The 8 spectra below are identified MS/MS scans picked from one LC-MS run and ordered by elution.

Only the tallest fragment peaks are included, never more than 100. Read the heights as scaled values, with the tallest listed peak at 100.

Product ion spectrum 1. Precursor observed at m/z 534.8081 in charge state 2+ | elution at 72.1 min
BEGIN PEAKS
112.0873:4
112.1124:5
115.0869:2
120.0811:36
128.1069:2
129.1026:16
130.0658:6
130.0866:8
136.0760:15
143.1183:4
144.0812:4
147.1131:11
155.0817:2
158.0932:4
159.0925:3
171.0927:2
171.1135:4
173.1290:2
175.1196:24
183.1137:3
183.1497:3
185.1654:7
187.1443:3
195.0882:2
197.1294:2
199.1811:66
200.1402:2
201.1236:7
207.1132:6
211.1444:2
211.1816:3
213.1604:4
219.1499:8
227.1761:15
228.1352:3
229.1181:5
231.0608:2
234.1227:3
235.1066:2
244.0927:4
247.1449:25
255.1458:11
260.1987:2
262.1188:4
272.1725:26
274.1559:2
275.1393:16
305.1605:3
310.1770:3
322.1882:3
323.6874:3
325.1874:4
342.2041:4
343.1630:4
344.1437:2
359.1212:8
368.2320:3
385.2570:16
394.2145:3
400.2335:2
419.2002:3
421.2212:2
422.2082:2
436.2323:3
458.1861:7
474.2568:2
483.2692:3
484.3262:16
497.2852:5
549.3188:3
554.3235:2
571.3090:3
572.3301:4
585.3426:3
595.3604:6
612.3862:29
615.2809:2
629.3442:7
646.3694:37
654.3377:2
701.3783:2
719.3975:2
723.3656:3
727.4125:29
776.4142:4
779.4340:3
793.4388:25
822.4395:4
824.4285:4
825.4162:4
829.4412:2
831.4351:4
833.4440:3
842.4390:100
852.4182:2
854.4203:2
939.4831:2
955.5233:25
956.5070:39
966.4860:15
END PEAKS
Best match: LLDDQVLPR (high, 99%)
Fragment ions:
ion	m/z
imm R-NH3	112.0873
y1-NH3	158.0932
y1	175.1196
int. LP-CO	183.1497
int. VL-CO	185.1654
a2	199.1811
int. QV-CO	200.1402
int. LD-CO	201.1236
int. LP	211.1444
int. VL	213.1604
b2	227.1761
int. QV	228.1352
int. LD	229.1181
int. DD	231.0608
int. DQ	244.0927
y2-NH3	255.1458
y2	272.1725
b3	342.2041
int. DQV	343.1630
int. LDD	344.1437
int. DDQ	359.1212
y3-NH3	368.2320
y3	385.2570
int. DDQV	458.1861
y4	484.3262
y5-NH3	595.3604
y5	612.3862
y6	727.4125
b7-H2O	779.4340
y7-H2O	824.4285
y7-NH3	825.4162
y7	842.4390
y8	955.5233

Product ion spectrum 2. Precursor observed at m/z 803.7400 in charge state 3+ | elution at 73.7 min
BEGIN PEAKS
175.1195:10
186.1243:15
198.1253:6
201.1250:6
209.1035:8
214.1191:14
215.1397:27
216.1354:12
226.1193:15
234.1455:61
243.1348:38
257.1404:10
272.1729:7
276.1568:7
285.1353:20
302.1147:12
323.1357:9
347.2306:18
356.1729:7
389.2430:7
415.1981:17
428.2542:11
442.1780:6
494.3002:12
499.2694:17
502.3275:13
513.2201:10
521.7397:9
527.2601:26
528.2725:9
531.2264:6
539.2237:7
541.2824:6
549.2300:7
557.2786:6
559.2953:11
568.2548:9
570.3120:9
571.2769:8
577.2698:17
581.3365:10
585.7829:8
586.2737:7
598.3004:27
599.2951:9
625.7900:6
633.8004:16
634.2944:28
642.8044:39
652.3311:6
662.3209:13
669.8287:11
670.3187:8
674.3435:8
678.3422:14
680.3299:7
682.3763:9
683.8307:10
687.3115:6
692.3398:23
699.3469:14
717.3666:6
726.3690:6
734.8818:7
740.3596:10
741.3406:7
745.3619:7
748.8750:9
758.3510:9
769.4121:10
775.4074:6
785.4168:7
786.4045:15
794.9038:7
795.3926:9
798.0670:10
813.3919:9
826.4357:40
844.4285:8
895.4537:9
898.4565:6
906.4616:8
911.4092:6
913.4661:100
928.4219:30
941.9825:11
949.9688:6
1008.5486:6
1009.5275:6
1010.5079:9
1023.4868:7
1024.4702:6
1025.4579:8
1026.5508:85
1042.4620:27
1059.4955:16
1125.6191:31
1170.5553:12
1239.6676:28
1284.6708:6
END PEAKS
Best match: LEFHATNDNKNVLSGSTSFISK (high, 99%)
Fragment ions:
ion	m/z
int. NV-CO	186.1243
int. LS	201.1250
int. HA	209.1035
int. NV	214.1191
a2	215.1397
y2-H2O	216.1354
y2	234.1455
b2	243.1348
int. FH-CO	257.1404
int. FH	285.1353
y3	347.2306
int. FHA	356.1729
y4	494.3002
a4	499.2694
b9-NH3 2+	513.2201
b9 2+	521.7397
b4	527.2601
b10-NH3 2+	577.2698
y5	581.3365
b10 2+	585.7829
b5	598.3004
b11-H2O 2+	633.8004
b11-NH3 2+	634.2944
b11 2+	642.8044
y6	682.3763
b12-NH3 2+	683.8307
b12 2+	692.3398
b6	699.3469
b13 2+	748.8750
y7	769.4121
prec-NH3 3+	798.0670
b7	813.3919
y8	826.4357
y9-H2O	895.4537
y17 2+	906.4616
y9	913.4661
b8	928.4219
y18 2+	941.9825
y10-H2O	1008.5486
y10-NH3	1009.5275
y19 2+	1010.5079
b19-NH3 2+	1023.4868
y10	1026.5508
b9	1042.4620
y11	1125.6191
b10	1170.5553
y12	1239.6676

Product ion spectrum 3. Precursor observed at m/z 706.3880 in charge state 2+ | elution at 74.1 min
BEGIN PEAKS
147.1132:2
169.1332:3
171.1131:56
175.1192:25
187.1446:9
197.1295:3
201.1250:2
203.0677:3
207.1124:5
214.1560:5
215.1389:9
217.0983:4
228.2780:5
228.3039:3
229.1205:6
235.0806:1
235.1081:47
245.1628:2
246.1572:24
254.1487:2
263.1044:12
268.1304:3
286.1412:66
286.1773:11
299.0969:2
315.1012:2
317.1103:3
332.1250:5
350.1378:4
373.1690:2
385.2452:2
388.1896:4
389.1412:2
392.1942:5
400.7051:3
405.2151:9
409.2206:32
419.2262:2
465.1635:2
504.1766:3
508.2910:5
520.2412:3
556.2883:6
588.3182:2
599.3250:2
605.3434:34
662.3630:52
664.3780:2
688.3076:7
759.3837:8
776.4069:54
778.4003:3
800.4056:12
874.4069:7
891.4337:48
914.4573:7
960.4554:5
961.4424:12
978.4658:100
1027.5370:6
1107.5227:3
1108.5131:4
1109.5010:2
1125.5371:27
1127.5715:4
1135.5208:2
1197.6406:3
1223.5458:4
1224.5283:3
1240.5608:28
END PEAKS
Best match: TLAVLNPFHGQSK (fairly high, 90%)
Fragment ions:
ion	m/z
y1	147.1132
a2	187.1446
b2-H2O	197.1295
b2	215.1389
b3	286.1773
b4	385.2452
y7-NH3 2+	392.1942
y7 2+	400.7051
y4	419.2262
y5	556.2883
y11 2+	599.3250
y7	800.4056
y8	914.4573
y9	1027.5370
y11	1197.6406
Probable co-eluting peptide: GLDFSDNGPVYAR (2+, m/z 705.84): b2 171.1131, y1 175.1192, y2 246.1572, b3 286.1412, y3 409.2206, y4 508.2910, b5 520.2412, y5 605.3434, y6 662.3630, y7 776.4069, y8 891.4337, y9 978.4658, y10 1125.5371, y11 1240.5608

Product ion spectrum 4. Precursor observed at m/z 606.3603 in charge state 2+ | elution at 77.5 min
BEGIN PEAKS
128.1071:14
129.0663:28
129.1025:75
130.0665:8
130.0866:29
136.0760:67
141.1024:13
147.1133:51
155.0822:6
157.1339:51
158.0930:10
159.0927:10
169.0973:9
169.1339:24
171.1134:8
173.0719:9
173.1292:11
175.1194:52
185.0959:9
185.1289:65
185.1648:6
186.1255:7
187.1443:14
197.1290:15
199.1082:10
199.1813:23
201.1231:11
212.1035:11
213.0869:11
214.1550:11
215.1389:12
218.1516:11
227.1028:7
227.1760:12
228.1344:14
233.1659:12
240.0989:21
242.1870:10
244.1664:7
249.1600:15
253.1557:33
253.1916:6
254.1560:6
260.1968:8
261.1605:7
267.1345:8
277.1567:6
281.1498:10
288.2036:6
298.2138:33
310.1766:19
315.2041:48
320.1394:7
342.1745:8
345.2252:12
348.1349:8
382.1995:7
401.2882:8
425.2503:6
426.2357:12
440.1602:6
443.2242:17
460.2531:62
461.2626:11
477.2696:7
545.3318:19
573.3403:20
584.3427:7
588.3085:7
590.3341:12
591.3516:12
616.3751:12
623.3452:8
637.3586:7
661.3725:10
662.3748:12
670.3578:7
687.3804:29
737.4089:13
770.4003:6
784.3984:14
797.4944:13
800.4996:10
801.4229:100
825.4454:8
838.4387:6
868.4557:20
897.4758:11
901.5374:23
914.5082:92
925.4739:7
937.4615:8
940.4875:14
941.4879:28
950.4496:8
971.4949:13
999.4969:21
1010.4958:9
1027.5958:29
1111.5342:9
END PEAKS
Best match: ALIINNLPSTR (high, 99%)
Fragment ions:
ion	m/z
a2	157.1339
y1-NH3	158.0930
y1	175.1194
b2	185.1289
b3	298.2138
y4-NH3	443.2242
y4	460.2531
y5	573.3403
y6-NH3	670.3578
y6	687.3804
y7-NH3	784.3984
y7	801.4229
y8-NH3	897.4758
y8	914.5082
y9	1027.5958

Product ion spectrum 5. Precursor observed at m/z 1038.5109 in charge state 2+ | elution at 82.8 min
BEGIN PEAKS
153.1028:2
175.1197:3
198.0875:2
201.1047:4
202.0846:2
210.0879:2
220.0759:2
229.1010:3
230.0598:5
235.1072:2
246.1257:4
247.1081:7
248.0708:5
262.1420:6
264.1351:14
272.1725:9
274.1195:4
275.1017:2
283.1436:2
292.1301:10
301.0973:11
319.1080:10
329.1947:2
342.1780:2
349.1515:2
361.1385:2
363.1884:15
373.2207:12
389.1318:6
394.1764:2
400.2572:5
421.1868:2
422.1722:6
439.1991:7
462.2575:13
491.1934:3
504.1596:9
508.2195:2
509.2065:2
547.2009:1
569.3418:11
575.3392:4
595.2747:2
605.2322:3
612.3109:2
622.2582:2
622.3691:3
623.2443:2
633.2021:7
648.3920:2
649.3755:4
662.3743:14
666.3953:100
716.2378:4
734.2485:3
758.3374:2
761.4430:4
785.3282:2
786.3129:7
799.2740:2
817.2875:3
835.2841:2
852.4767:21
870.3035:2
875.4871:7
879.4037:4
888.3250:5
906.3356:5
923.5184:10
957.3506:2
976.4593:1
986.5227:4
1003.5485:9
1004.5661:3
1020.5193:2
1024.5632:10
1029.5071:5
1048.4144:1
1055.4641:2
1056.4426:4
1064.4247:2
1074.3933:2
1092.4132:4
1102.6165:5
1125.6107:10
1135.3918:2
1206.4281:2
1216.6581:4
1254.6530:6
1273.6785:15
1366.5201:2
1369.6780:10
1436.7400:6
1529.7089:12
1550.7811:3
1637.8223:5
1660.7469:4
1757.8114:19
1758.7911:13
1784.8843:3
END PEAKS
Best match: QYFSNYGNVQNVSIVTDK (high, 99%)
Fragment ions:
ion	m/z
y2	262.1420
a2	264.1351
b2-H2O	274.1195
b2-NH3	275.1017
b2	292.1301
int. NVQ	342.1780
int. FSN	349.1515
y3	363.1884
b3-H2O	421.1868
b3-NH3	422.1722
b3	439.1991
y4	462.2575
b4-H2O	508.2195
b4-NH3	509.2065
y5	575.3392
b5-H2O	622.2582
b5-NH3	623.2443
y6	662.3743
y7	761.4430
b6-H2O	785.3282
b6-NH3	786.3129
y8	875.4871
y9-NH3	986.5227
y9	1003.5485
prec-H2O 2+	1029.5071
b9-H2O	1055.4641
b9-NH3	1056.4426
y10	1102.6165
y11	1216.6581
y12	1273.6785
y13	1436.7400
y14	1550.7811
y15	1637.8223
y16	1784.8843
Probable co-eluting peptide: C(cam)SAPMC(cam)DETTAWPPVTPR (2+, m/z 1038.45): y1 175.1197, b2 248.0708, y2 272.1725, b3 319.1080, y3 373.2207, b5 547.2009, y5 569.3418, y6 666.3953, y7 852.4767, y8 923.5184, y9 1024.5632, y10 1125.6107, y11 1254.6530, y12 1369.6780, y13 1529.7089, y14 1660.7469, y15 1757.8114

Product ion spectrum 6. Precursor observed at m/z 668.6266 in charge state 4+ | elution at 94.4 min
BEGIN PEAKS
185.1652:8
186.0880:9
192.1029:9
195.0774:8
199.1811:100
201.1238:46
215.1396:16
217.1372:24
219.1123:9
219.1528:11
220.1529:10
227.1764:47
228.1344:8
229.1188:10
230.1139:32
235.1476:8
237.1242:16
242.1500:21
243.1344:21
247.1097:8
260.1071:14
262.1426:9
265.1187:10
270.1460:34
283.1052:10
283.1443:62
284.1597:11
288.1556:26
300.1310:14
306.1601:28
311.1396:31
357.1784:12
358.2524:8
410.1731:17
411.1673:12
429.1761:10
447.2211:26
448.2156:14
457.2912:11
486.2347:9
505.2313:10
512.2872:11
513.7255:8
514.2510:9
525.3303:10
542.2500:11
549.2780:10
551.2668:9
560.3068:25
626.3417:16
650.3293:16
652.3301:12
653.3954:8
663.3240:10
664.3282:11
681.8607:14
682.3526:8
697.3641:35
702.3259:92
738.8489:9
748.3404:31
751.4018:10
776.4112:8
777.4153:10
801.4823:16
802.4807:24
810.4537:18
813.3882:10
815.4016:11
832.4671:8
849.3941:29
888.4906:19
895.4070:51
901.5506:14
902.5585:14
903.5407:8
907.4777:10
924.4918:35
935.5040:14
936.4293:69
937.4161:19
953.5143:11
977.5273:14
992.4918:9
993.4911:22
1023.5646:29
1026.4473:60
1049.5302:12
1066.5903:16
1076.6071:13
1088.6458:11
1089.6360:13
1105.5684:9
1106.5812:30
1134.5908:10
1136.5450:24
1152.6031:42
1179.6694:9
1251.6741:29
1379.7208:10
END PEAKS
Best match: ILENGQIKPSVLQVEVNLHLGQDK (high, 99%)
Fragment ions:
ion	m/z
a2	199.1811
b2	227.1764
y2	262.1426
int. PSV	284.1597
int. NGQ	300.1310
int. LEN	357.1784
int. ENGQ	429.1761
y4	447.2211
y9 2+	512.2872
y5	560.3068
y11 2+	626.3417
y12-NH3 2+	681.8607
y6	697.3641
b7-NH3	751.4018
y7	810.4537
y16 2+	888.4906
y8-NH3	907.4777
y8	924.4918
y9	1023.5646
y10-H2O	1134.5908
y10	1152.6031
b11	1179.6694
y11	1251.6741
y12	1379.7208

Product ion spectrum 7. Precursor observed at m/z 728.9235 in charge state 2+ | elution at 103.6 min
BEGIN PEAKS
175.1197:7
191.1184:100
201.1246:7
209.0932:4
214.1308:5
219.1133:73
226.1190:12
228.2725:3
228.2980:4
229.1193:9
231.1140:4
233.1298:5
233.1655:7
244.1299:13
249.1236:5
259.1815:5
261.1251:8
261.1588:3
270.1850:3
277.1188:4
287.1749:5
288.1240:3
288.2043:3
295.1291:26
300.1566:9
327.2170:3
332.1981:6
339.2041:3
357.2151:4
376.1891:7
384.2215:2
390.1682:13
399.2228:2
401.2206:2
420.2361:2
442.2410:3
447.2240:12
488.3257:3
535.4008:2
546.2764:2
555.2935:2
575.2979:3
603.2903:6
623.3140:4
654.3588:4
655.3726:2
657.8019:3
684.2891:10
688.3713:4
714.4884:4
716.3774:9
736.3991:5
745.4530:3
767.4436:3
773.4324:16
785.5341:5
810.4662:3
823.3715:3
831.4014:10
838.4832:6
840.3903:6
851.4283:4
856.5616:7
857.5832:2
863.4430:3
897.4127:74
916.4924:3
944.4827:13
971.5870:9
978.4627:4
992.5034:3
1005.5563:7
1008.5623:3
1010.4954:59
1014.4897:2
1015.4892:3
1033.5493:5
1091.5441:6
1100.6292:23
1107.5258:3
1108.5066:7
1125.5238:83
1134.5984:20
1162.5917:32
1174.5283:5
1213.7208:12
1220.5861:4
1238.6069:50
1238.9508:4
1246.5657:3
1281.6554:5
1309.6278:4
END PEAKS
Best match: DKIEDAALLSLIR (fairly high, 90%)
Fragment ions:
ion	m/z
y1	175.1197
b2-H2O	226.1190
b2	244.1299
y2	288.2043
b3-H2O	339.2041
b3	357.2151
y4	488.3257
y6	714.4884
y7	785.5341
y8	856.5616
y9	971.5870
y10	1100.6292
y11	1213.7208
Probable co-eluting peptide: SRDPVVLAVAC(cam)YDIGEYVR (3+, m/z 728.04): b5 555.2935, y5 623.3140, b6 654.3588, y6 736.3991, b7 767.4436, b8 838.4832, y7 851.4283, y8 1014.4897, y9 1174.5283

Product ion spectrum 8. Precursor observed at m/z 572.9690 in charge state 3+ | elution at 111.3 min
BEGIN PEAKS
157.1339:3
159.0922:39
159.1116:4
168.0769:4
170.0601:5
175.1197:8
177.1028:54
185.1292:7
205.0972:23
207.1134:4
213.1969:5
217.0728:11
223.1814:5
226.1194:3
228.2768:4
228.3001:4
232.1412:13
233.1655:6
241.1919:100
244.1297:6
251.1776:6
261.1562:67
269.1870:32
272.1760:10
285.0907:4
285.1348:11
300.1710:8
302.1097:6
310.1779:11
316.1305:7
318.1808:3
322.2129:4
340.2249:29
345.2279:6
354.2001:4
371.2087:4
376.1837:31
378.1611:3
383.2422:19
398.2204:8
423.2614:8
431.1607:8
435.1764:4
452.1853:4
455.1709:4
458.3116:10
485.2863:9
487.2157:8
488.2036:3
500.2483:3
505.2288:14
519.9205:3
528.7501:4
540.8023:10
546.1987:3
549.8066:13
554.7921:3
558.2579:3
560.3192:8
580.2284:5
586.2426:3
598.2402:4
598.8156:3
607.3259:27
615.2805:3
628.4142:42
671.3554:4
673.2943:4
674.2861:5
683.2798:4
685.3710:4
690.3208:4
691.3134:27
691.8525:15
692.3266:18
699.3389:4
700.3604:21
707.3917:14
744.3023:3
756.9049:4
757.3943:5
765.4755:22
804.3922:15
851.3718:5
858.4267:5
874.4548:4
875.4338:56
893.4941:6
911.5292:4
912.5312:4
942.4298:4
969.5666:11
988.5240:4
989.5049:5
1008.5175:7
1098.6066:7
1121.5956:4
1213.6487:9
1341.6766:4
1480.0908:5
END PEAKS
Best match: GFLWDEGFHGLLIGR (high, 99%)
Fragment ions:
ion	m/z
imm W	159.0922
y1	175.1197
a2	177.1028
b2	205.0972
y2	232.1412
b3-H2O	300.1710
b3	318.1808
y3	345.2279
y7 2+	383.2422
int. WDE	431.1607
y4	458.3116
y9 2+	485.2863
y10-H2O 2+	540.8023
y10 2+	549.8066
y11-NH3 2+	598.8156
y11 2+	607.3259
y6	628.4142
y12-NH3 2+	691.8525
y12 2+	700.3604
y13 2+	756.9049
y7	765.4755
y8	912.5312
y9	969.5666
y10	1098.6066
y11	1213.6487

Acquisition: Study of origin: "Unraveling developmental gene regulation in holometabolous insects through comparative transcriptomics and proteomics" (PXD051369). Sample from Bombyx mori. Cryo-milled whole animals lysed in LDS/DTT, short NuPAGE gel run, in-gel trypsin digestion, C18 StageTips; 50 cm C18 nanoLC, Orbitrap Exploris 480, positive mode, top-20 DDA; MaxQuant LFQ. Conditions of this sample: material: whole animal; time: pupa, day 3 post-pupation; stage: pupa. Enzyme: trypsin. Note that the data were acquired on Orbitrap Exploris 480 with HCD fragmentation.